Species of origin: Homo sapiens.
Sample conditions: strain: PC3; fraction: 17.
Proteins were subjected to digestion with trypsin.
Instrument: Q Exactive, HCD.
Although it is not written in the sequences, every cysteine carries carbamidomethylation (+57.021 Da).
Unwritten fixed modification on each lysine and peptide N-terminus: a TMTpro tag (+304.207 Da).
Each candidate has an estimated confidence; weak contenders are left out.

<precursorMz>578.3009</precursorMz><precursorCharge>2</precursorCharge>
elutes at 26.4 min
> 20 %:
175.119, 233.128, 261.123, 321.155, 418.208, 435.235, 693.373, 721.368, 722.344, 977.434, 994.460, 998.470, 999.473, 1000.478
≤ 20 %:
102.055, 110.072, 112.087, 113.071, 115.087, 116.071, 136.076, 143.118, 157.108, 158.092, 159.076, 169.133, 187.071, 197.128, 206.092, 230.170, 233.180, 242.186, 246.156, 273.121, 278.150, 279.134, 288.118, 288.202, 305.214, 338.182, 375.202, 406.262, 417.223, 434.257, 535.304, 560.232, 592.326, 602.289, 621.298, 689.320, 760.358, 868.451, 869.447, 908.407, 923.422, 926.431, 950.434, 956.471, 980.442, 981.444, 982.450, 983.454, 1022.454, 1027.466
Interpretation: ETGEPYR (secure)
Modified residues: only the fixed ones
Molecular formula: C44[13C]7H79N11[15N]2O17
Monoisotopic mass: 1154.5892 Da
Intensity explained: 53%
Protein: Eukaryotic translation initiation factor 4 gamma 1 (EIF4G1, Q04637)
Annotation:
102.055 → Imm-E
112.087 → Imm-R-NH3
136.076 → Imm-Y
157.108 → y_1-H2O
158.092 → y_1-NH3
159.076 → int(TG)
175.119 → y_1
187.071 → int(GE)
233.128 → int(PY-CO)
261.123 → int(PY)
288.118 → int(TGE)
305.214 → tag ion
321.155 → y_2-NH3
338.182 → y_2
406.262 → a_1
417.223 → y_3-H2O
418.208 → y_3-NH3
434.257 → b_1
435.235 → y_3
535.304 → b_2
592.326 → b_3
621.298 → y_5
693.373 → a_4
721.368 → b_4
722.344 → y_6